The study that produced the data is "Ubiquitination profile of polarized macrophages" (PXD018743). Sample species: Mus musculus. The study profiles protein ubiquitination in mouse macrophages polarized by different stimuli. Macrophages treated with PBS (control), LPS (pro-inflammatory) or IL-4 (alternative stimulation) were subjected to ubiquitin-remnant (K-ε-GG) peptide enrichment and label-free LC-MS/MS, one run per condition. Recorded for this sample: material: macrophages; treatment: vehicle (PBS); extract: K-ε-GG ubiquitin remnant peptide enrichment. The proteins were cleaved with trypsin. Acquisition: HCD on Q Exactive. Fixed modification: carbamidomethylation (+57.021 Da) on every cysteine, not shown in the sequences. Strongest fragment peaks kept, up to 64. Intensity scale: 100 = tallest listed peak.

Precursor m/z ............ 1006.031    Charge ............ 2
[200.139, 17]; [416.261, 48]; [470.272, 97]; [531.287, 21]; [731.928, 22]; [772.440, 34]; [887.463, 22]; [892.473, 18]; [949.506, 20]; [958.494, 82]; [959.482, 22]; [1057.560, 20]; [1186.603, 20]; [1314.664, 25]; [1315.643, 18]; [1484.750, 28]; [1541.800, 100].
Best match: NLK[+114.0429]GGLQEVADQLDLQR (prob. 99%)
Formula: C84H143N27O30; Calculated monoisotopic mass: 2010.0494 Da; Bonds covered: 11 of 16; Protein: CCR4-NOT transcription complex subunit 8 (Cnot8, Q9D8X5); Species: Mus musculus; Neutral mass: 2010.047 Da
Fragment matches: a2 200.139, y3 416.261, b3 470.272, y4 531.287, y6 772.440, y7 887.463, y15²⁺ 892.473, y8 958.494, y9 1057.560, y10 1186.603, y11 1314.664, y13 1484.750, y14 1541.800